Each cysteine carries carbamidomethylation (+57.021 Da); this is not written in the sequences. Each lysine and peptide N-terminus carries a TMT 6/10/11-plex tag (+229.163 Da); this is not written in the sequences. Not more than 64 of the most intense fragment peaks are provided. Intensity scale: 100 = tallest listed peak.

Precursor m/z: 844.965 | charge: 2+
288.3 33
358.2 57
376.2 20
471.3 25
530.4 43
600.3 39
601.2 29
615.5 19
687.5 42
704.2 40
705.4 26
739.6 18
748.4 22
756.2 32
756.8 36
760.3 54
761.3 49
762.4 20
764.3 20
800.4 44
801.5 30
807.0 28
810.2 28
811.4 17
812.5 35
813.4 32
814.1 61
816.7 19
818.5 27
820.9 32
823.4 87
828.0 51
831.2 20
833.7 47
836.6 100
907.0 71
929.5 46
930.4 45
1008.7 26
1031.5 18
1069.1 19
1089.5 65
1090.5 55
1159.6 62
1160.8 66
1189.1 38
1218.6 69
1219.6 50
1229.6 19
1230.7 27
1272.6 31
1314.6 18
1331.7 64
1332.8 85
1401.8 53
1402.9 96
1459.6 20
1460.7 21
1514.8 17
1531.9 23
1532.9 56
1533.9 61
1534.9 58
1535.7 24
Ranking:
1. QIESLETELELR [0.99]
PTMs: only the fixed ones; Matched intensity: 32%; Backbone bonds with an ion: 9 of 11; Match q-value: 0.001; Protein match: Chromosome-associated kinesin KIF4 (Kif4, P33174); Organism: Mus musculus; Precursor neutral mass: 1687.915 Da; Stretches of unproven order: S4-L5, T7-E8
Peak assignments:
288.3 33 y_2
358.2 57 b_1
376.2 20 unknown
471.3 25 b_2
530.4 43 y_4
600.3 39 b_3
601.2 29 unknown
615.5 19 unknown
687.5 42 unknown
704.2 40 unknown
705.4 26 unknown
739.6 18 unknown
748.4 22 unknown
756.2 32 unknown
756.8 36 unknown
760.3 54 y_6
761.3 49 unknown
762.4 20 unknown
764.3 20 unknown
800.4 44 b_5
801.5 30 unknown
807.0 28 unknown
810.2 28 unknown
811.4 17 unknown
812.5 35 unknown
813.4 32 unknown
814.1 61 unknown
816.7 19 unknown
818.5 27 unknown
820.9 32 unknown
823.4 87 unknown
828.0 51 unknown
831.2 20 unknown
833.7 47 unknown
836.6 100 unknown
907.0 71 unknown
929.5 46 b_6
930.4 45 unknown
1008.7 26 unknown
1031.5 18 unknown
1069.1 19 unknown
1089.5 65 y_9
1090.5 55 y_9 isotope
1159.6 62 b_8
1160.8 66 unknown
1189.1 38 unknown
1218.6 69 y_10
1219.6 50 y_10 isotope
1229.6 19 unknown
1230.7 27 unknown
1272.6 31 b_9
1314.6 18 y_11-17
1331.7 64 y_11
1332.8 85 unknown
1401.8 53 b_10
1402.9 96 unknown
1459.6 20 unknown
1460.7 21 unknown
1514.8 17 b_11
1531.9 23 unknown
1532.9 56 unknown
1533.9 61 unknown
1534.9 58 unknown
1535.7 24 unknown

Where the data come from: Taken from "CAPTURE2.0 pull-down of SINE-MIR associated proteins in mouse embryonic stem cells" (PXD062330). Taxonomy: Mus musculus. The study asks which proteins associate with MIR (a SINE transposable element family) in mouse embryonic stem cells. Cell lines expressing biotinylated dCas9 with MIR-targeting sgRNAs were used for CAPTURE2.0 biotin pull-down, and the captured proteins were quantified by TMT-labelled mass spectrometry, with the conditions multiplexed in one run. Recorded for this sample: strain: embryonic stem cells; material: cells; extract: CAPTURE2.0 biotin pull-down (biotinylated dCas9 with MIR-targeting sgRNAs). Digest: trypsin. Instrument used: Orbitrap Eclipse. Fragmentation used: CID. Fragments were measured at unit resolution, so match them within 0.5 m/z.